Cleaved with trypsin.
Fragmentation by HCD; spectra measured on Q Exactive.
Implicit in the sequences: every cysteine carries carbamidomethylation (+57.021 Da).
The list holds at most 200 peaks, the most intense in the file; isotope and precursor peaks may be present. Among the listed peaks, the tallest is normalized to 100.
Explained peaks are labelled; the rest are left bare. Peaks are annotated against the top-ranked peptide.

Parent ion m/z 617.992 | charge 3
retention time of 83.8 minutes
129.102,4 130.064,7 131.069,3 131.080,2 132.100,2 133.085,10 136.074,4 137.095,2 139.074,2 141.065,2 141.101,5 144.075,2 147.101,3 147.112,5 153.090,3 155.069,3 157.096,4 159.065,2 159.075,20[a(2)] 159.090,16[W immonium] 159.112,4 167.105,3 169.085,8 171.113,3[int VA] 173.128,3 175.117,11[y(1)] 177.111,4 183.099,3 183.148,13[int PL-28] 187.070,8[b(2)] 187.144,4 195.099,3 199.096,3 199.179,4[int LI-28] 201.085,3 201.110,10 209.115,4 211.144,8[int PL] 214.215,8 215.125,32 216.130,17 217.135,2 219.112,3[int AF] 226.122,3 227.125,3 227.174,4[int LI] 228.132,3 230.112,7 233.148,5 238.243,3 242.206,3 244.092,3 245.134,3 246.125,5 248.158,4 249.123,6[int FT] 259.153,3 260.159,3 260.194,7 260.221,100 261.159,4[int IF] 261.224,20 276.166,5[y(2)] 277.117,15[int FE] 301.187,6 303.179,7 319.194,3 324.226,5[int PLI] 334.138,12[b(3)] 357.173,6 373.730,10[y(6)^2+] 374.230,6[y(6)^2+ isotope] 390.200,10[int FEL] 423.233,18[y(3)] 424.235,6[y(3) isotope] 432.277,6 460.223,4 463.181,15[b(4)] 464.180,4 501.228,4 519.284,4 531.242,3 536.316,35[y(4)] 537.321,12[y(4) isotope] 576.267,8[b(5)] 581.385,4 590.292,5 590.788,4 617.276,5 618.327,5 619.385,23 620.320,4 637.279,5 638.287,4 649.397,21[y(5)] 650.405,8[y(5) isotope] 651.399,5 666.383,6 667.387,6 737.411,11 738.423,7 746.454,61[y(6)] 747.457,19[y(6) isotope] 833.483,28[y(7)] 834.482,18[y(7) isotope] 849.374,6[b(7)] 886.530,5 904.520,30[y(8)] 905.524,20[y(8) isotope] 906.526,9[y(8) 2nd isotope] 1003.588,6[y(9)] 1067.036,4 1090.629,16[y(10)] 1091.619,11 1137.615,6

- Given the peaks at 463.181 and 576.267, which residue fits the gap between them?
  Difference 113.086, in line with leucine or isoleucine (L/I) (residue mass 113.084).

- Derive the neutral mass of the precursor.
  1850.954 Da [(m/z − 1.00728) × 3].

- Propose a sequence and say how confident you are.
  {"DAFELWSVASPLIFTR": 0.99}

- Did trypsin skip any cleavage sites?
  No.

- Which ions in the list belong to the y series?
  y1, y2, y3, y4, y5, y6, y7, y8, y9 and y10.

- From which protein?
  Neutrophil collagenase (MMP8, P22894), residues 135 to 150.

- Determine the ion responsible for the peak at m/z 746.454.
  The m/z 746.454 peak is y(6), meaning the last 6 residues (PLIFTR), charge 1+.